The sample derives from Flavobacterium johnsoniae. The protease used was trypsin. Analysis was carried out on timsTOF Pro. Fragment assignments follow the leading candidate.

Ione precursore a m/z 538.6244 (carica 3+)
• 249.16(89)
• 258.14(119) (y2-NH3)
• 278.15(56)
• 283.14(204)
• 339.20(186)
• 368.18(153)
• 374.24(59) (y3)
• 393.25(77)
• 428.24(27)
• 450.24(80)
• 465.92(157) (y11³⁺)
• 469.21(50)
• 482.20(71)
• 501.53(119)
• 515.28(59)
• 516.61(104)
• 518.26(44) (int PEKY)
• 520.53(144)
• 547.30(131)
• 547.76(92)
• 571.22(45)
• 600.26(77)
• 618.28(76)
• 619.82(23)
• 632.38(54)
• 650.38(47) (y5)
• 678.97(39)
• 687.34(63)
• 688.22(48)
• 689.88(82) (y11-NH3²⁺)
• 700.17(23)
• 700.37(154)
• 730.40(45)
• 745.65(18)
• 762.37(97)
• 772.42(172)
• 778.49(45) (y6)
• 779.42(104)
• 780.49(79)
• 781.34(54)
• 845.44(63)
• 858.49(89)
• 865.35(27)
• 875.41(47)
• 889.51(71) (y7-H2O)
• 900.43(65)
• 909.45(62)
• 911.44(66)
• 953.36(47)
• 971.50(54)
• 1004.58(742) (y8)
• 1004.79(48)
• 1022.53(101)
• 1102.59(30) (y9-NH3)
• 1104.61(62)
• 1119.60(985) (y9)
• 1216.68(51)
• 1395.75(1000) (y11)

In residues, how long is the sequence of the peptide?
The peptide has 13 residues.

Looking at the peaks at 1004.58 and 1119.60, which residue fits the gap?
Delta = 115.02; match: aspartate (D) (residue mass 115.03).

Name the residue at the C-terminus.
Lysine (K)

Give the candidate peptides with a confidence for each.
AFYLDPEKYLVQK (99%)